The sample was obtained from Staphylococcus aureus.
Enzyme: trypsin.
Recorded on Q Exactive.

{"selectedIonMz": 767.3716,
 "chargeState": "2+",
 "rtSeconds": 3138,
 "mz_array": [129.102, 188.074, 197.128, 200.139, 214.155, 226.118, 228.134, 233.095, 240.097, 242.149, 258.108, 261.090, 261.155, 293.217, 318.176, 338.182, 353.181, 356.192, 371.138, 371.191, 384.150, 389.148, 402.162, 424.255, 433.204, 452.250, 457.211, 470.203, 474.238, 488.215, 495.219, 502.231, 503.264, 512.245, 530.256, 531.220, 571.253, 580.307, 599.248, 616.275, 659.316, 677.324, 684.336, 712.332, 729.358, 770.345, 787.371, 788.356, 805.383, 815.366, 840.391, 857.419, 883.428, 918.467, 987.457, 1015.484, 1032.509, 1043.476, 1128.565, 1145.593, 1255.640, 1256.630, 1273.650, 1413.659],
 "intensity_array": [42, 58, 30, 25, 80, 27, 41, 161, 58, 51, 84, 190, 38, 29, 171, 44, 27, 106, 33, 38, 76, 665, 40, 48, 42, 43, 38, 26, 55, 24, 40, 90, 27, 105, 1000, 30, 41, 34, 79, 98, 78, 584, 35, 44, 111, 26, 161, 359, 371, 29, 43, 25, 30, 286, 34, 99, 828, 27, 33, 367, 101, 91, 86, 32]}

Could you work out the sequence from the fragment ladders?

The precursor appears at m/z 767.3716 with charge 2+; its neutral mass is 1532.729 Da.

y-ion series, C-terminus onward, starting at 19.018 (water plus a proton):
y2 261.155: +242.137 = a gap that fits E + L/I, or K + N (order open)
y3 318.176: +57.021 = G
y4 433.204: +115.028 = D
y5 530.256: +97.052 = P
y6 677.324: +147.068 = F
y7 805.383: +128.059 = Q
y8 918.467: +113.084 = L/I
y9 1032.509: +114.042 = N
y10 1145.593: +113.084 = L/I
y11 1273.650: +128.057 = Q
MH+ - last y ion: 260.09 = a gap that fits E + M (order open)

Here is the b series, read from the N-terminus and starting from a proton (1.007):
b2 261.090: +260.083 = a gap that fits E + M (order open)
b3 389.148: +128.058 = Q
b4 502.231: +113.083 = L/I
b5 616.275: +114.044 = N
b6 729.358: +113.083 = L/I
b7 857.419: +128.061 = Q

Together the steps give [260.083 Da]QLNLQFPDG[242.137 Da], with each open stretch written as its mass. Mass does not tell L from I, so L stands for either.

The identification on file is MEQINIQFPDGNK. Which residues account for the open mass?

Gap 260.083 -> ME (260.083)
Gap 242.137 -> NK (242.138)
The peptide's calculated mass is 1532.729 Da.

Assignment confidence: almost certain, 99%
What each peak is: 530.26 = y5, 1032.51 = y9, 389.15 = b3, 677.32 = y6, 805.38 = y7, 1145.59 = y10, 788.36 = y7-NH3, 918.47 = y8, 261.09 = b2, 318.18 = y3, 233.10 = a2, 787.37 = y7-H2O, 729.36 = b6, 356.19 = int. QIN, 512.25 = y5-H2O, 1255.64 = y11-H2O, 1015.48 = y9-NH3, 616.28 = b5, 1256.63 = y11-NH3, 502.23 = b4, 1273.65 = y11, 258.11 = int. EQ, 214.16 = int. QI-CO, 599.25 = b5-NH3, 659.32 = y6-H2O, 384.15 = int. PDGN, 240.10 = int. EQ-H2O, 474.24 = a4, 242.15 = int. QI, 712.33 = b6-NH3, 840.39 = b7-NH3, 433.20 = y4, 129.10 = y1-H2O, 228.13 = int. IN, 371.19 = int. EQI, 261.16 = y2, 987.46 = b8-NH3, 371.14 = b3-H2O, 1128.57 = y10-NH3, 503.26 = int. NIQF, 353.18 = int. EQI-H2O, 200.14 = int. IN-CO, 857.42 = b7, 488.22 = int. QFPD